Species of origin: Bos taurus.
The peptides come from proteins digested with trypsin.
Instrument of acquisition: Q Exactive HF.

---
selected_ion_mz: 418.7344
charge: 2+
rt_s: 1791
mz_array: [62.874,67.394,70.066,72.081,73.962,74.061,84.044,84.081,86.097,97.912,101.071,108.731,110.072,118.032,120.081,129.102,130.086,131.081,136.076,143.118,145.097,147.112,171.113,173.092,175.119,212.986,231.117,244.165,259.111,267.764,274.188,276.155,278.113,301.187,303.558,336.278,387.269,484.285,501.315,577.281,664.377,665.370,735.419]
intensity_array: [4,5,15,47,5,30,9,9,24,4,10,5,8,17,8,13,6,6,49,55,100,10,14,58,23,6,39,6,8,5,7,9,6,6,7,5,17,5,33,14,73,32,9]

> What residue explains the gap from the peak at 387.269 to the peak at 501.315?
For a gap of 114.046, the match is asparagine (N), with residue mass 114.043.

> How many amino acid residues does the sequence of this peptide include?
Its length is 7 residues.

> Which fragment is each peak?
- y1 +R, 175.119
- y2 +V, 274.188
- y3 +L, 387.269
- y4 +N, 501.315
- y5 +Y, 664.377
- y6 +A, 735.419
- b2 +TA, 173.092
- y4-17, 484.285
- a1, 74.061
- a2, 145.097
- int(YN), 278.113
- Imm-V, 72.081
- Imm-L/I, 86.097
- Imm-Y, 136.076

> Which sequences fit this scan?
TAYNLVR 0.99

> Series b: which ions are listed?
b2.

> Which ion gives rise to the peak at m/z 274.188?
Peak at m/z 274.188, assigned y2: the last 2 residues (VR), charge 1+.